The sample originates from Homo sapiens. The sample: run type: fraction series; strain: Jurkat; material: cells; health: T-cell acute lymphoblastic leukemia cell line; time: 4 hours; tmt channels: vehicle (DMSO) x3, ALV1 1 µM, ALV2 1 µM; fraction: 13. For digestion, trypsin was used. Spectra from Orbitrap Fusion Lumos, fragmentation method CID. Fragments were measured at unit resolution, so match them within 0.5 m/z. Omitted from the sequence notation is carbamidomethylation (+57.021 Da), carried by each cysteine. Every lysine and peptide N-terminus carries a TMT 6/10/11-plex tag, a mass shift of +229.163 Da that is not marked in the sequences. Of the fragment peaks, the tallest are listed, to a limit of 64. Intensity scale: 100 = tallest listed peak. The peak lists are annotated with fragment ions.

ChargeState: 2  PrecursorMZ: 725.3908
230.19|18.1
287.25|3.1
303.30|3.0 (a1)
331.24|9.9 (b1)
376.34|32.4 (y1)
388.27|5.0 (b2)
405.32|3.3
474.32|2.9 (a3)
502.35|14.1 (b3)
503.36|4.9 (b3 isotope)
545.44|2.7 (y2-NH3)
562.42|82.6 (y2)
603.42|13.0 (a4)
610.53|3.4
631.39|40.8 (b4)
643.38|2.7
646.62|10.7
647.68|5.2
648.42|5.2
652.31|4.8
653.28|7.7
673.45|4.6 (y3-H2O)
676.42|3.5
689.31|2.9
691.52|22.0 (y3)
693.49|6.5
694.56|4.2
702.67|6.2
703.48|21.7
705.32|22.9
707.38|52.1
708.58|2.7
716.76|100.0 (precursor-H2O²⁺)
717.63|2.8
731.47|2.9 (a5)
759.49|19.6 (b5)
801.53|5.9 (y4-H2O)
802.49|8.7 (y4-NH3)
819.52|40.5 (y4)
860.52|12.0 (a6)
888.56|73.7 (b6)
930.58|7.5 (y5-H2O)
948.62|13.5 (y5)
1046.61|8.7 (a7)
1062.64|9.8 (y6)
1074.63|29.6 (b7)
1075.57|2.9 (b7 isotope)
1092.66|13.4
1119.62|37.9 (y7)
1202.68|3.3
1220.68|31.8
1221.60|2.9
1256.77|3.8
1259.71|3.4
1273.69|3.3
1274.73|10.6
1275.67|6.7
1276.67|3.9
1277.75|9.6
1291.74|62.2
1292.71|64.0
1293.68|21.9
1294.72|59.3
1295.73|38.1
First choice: TGNEQEWK, near certain
Calculated monoisotopic mass: 1448.7665 Da
Share of listed intensity explained: 54%
Backbone bonds with an ion: 7 of 7
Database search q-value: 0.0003
Taxon: Homo sapiens